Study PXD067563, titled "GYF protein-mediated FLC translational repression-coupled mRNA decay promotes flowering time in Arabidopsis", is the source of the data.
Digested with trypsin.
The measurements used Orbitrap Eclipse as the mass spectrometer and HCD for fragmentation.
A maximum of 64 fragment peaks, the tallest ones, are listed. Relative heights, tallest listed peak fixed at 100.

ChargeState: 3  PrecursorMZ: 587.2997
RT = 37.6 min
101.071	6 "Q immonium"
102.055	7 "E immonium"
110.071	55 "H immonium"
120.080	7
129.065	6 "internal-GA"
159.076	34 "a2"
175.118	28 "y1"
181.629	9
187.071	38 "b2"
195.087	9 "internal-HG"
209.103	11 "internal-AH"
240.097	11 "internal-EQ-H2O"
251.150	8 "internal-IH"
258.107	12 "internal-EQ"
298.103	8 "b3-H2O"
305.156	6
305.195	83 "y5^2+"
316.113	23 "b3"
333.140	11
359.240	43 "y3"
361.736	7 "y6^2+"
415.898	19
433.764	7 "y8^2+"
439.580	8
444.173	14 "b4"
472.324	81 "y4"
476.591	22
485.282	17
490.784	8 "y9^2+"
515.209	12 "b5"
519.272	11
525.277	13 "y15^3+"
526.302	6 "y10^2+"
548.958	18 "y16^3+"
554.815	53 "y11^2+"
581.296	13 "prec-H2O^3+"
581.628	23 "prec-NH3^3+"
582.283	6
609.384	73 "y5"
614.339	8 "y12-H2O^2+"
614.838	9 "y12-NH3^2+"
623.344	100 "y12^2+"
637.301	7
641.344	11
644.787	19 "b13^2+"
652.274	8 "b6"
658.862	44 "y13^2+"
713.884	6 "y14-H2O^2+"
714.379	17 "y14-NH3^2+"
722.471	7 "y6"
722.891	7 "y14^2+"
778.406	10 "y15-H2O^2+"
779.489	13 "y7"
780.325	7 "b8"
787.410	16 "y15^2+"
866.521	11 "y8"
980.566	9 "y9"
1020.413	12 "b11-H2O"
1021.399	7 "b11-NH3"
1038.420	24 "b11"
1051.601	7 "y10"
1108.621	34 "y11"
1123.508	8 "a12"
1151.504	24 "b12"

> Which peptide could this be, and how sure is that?
DAEQAHGANSGIHIALR
ID confidence: secure